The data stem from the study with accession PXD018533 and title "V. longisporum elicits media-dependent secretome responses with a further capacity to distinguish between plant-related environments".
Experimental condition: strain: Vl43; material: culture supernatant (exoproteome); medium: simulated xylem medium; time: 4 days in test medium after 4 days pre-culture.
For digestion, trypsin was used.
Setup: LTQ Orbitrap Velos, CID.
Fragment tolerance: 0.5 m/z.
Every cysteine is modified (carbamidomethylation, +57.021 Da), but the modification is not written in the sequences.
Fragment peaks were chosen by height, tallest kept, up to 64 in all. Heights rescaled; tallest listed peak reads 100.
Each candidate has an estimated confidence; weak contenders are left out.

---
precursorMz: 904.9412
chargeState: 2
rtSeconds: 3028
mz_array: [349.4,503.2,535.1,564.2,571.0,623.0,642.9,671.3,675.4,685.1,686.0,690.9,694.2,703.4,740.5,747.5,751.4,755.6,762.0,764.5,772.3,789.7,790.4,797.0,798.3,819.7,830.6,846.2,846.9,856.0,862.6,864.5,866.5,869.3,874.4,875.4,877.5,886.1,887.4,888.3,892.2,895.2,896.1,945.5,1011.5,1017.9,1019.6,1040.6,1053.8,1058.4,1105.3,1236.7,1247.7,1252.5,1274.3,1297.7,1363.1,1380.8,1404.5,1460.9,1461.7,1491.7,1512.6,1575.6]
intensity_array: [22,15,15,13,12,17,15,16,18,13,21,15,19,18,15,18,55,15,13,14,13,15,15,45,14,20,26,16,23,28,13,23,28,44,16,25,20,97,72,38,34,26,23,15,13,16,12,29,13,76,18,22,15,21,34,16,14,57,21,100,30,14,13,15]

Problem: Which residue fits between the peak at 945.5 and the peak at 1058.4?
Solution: The observed gap, 112.9, agrees with the residue mass of leucine or isoleucine (L/I), 113.1.

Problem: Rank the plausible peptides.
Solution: DTLVQM(ox)QLITDWDSK (0.99)

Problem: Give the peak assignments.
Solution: 349.4 y3, 535.1 y4, 751.4 y6, 864.5 y7, 1252.5 y10, 1380.8 y11, 690.9 y11^2, 740.5 y12^2, 797.0 y13^2, 945.5 b8, 1058.4 b9, 1460.9 b12, 1040.6 b9-H2O, 1461.7 b12 isotope